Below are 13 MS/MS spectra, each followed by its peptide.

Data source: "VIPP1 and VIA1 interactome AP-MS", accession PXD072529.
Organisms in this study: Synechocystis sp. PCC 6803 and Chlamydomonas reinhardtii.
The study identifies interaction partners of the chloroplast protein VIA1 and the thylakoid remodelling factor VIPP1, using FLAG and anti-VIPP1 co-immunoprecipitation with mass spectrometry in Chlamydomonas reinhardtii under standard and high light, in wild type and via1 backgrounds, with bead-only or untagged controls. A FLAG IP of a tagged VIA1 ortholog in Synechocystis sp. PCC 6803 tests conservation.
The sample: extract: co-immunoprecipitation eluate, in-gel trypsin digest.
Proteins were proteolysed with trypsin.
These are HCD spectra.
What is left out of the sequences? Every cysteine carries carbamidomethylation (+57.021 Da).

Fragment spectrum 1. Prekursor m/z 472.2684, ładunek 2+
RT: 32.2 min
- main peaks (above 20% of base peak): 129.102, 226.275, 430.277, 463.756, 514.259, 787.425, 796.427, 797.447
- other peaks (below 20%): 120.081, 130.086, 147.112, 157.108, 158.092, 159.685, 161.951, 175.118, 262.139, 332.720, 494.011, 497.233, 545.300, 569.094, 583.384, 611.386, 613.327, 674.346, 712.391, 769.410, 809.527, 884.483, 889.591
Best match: RLEDVVGR
Match probability: 99%
Share of listed intensity explained: 46% | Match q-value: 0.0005 | Taxon: Chlamydomonas reinhardtii
Labelled peaks: 157.11 y1-18; 158.09 y1-17; 175.12 y1; 430.28 y4; 463.76 precursor-17^2+; 497.23 b4-17; 514.26 b4; 545.30 y5; 613.33 b5; 674.35 y6; 712.39 b6; 769.41 b7; 787.43 y7

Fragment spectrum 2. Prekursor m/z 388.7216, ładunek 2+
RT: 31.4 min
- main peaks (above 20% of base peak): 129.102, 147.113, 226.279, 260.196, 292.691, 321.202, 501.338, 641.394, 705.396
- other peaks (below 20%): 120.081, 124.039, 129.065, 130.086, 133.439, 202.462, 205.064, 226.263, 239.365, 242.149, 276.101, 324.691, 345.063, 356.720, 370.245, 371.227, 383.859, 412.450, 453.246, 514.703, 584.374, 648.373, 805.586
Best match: AGM[Oxidation]LQLK
Match probability: 99%
Share of listed intensity explained: 58% | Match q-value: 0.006 | Taxon: Chlamydomonas reinhardtii
Labelled peaks: 129.07 b2; 129.10 y1-18; 130.09 y1-17; 147.11 y1; 260.20 y2; 276.10 b3; 292.69 y5-64^2+; 324.69 y5^2+; 356.72 precursor-64^2+; 370.25 y3-18; 371.23 y3-17; 453.25 b5-64; 501.34 y4; 584.37 y5-64; 641.39 y6-64; 648.37 y5; 705.40 y6

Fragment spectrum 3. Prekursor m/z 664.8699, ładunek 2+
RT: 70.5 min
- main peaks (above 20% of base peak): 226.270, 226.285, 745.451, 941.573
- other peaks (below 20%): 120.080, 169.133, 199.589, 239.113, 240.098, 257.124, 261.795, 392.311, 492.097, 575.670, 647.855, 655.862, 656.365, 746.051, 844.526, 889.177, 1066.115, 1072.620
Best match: QQMPVGVTVTLR
Match probability: 90%
Share of listed intensity explained: 47% | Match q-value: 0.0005 | Taxon: Chlamydomonas reinhardtii
Labelled peaks: 239.11 b2-18; 240.10 b2-17; 257.12 b2; 655.86 precursor-18^2+; 656.37 precursor-17^2+; 745.45 y7; 844.53 y8; 941.57 y9; 1072.62 y10

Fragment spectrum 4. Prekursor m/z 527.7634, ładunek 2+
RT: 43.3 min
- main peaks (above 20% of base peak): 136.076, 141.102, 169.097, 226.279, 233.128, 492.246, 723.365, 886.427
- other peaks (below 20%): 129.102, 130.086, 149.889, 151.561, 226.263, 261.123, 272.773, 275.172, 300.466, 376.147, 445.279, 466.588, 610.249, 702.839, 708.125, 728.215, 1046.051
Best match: APYDYAVQK
Match probability: 99%
Share of listed intensity explained: 58% | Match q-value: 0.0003 | Taxon: Chlamydomonas reinhardtii
Labelled peaks: 129.10 y1-18; 130.09 y1-17; 136.08 imm Y; 141.10 a2; 169.10 b2; 233.13 PY-28 internal; 261.12 PY internal; 275.17 y2; 376.15 PYD internal; 445.28 y4; 492.25 y8^2+; 610.25 b5; 723.37 y6; 886.43 y7

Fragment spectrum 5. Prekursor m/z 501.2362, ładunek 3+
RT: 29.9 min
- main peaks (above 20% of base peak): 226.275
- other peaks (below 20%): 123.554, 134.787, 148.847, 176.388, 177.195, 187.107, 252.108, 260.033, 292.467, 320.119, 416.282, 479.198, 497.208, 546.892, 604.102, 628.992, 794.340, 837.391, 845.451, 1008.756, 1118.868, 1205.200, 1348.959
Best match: HNSGTPAEIDSM[Oxidation]VK
Match probability: 90%
Share of listed intensity explained: 19% | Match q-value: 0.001 | Taxon: Chlamydomonas reinhardtii
Labelled peaks: 252.11 b2; 479.20 b5-18; 497.21 b5; 794.34 b8; 837.39 y7

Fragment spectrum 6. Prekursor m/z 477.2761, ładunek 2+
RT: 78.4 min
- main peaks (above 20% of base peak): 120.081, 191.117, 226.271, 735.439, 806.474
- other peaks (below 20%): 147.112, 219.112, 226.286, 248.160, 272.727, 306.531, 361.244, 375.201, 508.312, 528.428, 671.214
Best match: FANLFLTK
Match probability: 99%
Share of listed intensity explained: 64% | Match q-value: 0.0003 | Taxon: Chlamydomonas reinhardtii
Labelled peaks: 120.08 imm F; 147.11 y1; 191.12 a2; 219.11 b2; 248.16 y2; 361.24 y3; 375.20 NLF internal; 508.31 y4; 735.44 y6; 806.47 y7

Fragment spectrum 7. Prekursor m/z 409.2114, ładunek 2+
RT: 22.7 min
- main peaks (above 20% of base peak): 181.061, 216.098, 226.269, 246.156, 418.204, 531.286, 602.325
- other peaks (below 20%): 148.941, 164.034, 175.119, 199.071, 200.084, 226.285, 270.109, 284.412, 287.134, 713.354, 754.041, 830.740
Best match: SQALGDAR
Match probability: 99%
Share of listed intensity explained: 73% | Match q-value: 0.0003 | Taxon: Chlamydomonas reinhardtii
Labelled peaks: 175.12 y1; 199.07 b2-17; 216.10 b2; 246.16 y2; 270.11 b3-17; 287.13 b3; 418.20 y4; 531.29 y5; 602.33 y6; 713.35 y7-17

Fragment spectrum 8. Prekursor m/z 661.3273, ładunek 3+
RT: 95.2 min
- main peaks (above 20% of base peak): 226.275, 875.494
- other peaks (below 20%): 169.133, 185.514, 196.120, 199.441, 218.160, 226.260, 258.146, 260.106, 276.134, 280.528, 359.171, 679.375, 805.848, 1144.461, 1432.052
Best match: MQVFQEESQPVIDYLR
Match probability: 90%
Share of listed intensity explained: 30% | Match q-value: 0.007 | Taxon: Chlamydomonas reinhardtii
Labelled peaks: 260.11 b2; 359.17 b3; 679.38 y5; 875.49 y7

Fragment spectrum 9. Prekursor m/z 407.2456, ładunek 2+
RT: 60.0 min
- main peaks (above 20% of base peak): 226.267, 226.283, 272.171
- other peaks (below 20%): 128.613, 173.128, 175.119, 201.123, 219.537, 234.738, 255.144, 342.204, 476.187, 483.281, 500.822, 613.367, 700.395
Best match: ISLIDPR
Match probability: 95%
Share of listed intensity explained: 72% | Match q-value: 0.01 | Taxon: Chlamydomonas reinhardtii
Labelled peaks: 173.13 a2; 175.12 y1; 201.12 b2; 255.14 y2-17; 272.17 y2; 342.20 LID internal; 613.37 y5; 700.40 y6

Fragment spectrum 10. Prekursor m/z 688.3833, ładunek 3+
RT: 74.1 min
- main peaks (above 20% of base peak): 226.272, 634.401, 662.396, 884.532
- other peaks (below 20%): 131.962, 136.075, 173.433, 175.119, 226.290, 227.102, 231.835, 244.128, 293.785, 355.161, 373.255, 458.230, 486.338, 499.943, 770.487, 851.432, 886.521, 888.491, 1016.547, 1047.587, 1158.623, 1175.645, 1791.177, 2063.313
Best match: RPTPPLPEQYNGNLLVVR
Match probability: 90%
Share of listed intensity explained: 61% | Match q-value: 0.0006 | Taxon: Chlamydomonas reinhardtii
Labelled peaks: 136.08 imm Y; 175.12 y1; 227.10 PE internal; 355.16 PEQ internal; 373.26 y3; 486.34 y4; 634.40 a6; 662.40 b6; 770.49 y7; 884.53 y8; 888.49 b8; 1016.55 b9; 1047.59 y9; 1158.62 y10-17; 1175.65 y10

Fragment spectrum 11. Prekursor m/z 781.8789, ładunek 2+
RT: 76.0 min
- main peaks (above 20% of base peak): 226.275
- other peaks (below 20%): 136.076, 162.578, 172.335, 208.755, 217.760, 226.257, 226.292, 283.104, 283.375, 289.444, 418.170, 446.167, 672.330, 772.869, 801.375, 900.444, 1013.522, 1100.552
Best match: QGNYSIVEFSYQK
Match probability: 90%
Share of listed intensity explained: 31% | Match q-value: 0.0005 | Taxon: Chlamydomonas reinhardtii
Labelled peaks: 136.08 imm Y; 283.10 b3-17; 446.17 b4-17; 672.33 y5; 772.87 precursor-18^2+; 801.38 y6; 900.44 y7; 1013.52 y8; 1100.55 y9

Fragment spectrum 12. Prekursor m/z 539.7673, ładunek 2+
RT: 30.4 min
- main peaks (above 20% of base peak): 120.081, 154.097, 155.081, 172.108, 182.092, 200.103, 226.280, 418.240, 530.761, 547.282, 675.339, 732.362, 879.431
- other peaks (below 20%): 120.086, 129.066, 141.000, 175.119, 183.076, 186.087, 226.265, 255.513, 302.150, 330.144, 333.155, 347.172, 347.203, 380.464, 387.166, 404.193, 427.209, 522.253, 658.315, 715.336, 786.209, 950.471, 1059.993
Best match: QAFGQEAATR
Match probability: 99%
Share of listed intensity explained: 80% | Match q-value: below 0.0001 | Taxon: Chlamydomonas reinhardtii
Labelled peaks: 120.08 imm F; 172.11 a2; 175.12 y1; 182.09 b2-18; 183.08 b2-17; 186.09 GQ internal; 200.10 b2; 330.14 b3-17; 333.16 FGQ internal; 347.17 b3; 347.20 y3; 387.17 b4-17; 404.19 b4; 418.24 y4; 530.76 precursor-18^2+; 547.28 y5; 658.32 y6-17; 675.34 y6; 715.34 y7-17; 732.36 y7; 879.43 y8; 950.47 y9

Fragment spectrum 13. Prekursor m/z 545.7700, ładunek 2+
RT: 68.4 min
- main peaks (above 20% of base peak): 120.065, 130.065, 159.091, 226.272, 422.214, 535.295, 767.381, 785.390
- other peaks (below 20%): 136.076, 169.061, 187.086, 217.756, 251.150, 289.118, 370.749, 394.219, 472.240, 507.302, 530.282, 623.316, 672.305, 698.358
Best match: GQVHIYSWT
Match probability: 99%
Share of listed intensity explained: 61% | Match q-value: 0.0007 | Taxon: Chlamydomonas reinhardtii
Labelled peaks: 120.07 y1; 136.08 imm Y; 159.09 imm W; 169.06 b2-17; 251.15 HI internal; 394.22 a4; 422.21 b4; 507.30 a5; 535.30 b5; 698.36 b6; 767.38 b7-18; 785.39 b7